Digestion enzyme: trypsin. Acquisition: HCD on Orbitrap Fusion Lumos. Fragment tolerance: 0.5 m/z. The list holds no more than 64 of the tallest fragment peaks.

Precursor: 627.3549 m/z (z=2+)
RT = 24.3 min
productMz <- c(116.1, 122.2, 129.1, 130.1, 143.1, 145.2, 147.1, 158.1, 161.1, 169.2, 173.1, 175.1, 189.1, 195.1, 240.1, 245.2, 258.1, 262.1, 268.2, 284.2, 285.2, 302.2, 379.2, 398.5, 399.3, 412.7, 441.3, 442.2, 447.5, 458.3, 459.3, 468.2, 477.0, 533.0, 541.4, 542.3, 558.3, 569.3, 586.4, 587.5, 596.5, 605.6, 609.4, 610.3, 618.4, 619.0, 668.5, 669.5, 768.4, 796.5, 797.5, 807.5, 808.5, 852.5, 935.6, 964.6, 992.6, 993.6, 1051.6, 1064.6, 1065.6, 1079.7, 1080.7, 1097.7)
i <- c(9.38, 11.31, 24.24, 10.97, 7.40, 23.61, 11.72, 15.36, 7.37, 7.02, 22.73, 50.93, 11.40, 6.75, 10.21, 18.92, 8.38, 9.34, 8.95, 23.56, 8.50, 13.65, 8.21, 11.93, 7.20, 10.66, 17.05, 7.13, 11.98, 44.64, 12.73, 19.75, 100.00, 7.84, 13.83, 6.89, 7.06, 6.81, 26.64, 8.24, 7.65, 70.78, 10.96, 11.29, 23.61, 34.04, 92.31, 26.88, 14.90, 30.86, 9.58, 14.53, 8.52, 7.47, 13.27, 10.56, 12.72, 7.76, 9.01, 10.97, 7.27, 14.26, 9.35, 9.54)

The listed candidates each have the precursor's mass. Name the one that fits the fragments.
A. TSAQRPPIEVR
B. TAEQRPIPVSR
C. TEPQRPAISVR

Option: B; peptide: TAEQRPIPVSR.

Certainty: 0.99
Fragment annotation:
| m/z | ion |
|---|---|
| 145.2 | a2 |
| 158.1 | y1-NH3 |
| 173.1 | b2 |
| 175.1 | y1 |
| 245.2 | y2-NH3 |
| 262.1 | y2 |
| 284.2 | b3-H2O |
| 302.2 | b3 |
| 412.7 | y7²⁺ |
| 441.3 | y4-NH3 |
| 447.5 | b8²⁺ |
| 458.3 | y4 |
| 459.3 | y4 isotope |
| 477.0 | y8²⁺ |
| 541.4 | y9²⁺ |
| 558.3 | a5 |
| 569.3 | b5-NH3 |
| 586.4 | b5 |
| 587.5 | b5 isotope |
| 618.4 | precursor-H2O²⁺ |
| 668.5 | y6 |
| 669.5 | y6 isotope |
| 768.4 | a7 |
| 796.5 | b7 |
| 797.5 | b7 isotope |
| 807.5 | y7-NH3 |
| 808.5 | y7-NH3 isotope |
| 935.6 | y8-NH3 |
| 964.6 | a9 |
| 992.6 | b9 |
| 993.6 | b9 isotope |
| 1051.6 | a10 |
| 1064.6 | y9-NH3 |
| 1065.6 | y9-NH3 isotope |
| 1079.7 | b10 |
| 1080.7 | b10 isotope |